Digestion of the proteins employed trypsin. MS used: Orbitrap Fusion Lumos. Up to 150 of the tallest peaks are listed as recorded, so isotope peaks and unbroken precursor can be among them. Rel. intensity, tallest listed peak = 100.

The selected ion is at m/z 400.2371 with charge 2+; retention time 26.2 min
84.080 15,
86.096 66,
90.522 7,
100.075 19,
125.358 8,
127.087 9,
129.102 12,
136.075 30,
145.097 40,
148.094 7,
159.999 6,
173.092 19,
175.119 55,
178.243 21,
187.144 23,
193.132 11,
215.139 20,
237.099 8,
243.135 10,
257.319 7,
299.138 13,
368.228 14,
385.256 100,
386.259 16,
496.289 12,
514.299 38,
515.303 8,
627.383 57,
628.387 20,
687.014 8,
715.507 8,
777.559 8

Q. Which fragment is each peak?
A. 86.10 -> immonium L/I; 145.10 -> a2; 173.09 -> b2; 175.12 -> y1; 187.14 -> int TL-CO; 215.14 -> int TL; 243.14 -> int LE; 368.23 -> y3-NH3; 385.26 -> y3; 386.26 -> y3 13C; 496.29 -> y4-H2O; 514.30 -> y4; 515.30 -> y4 13C; 627.38 -> y5; 628.39 -> y5 13C

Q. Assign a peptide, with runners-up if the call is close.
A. ATLEPIR
Confidence in the match: very strong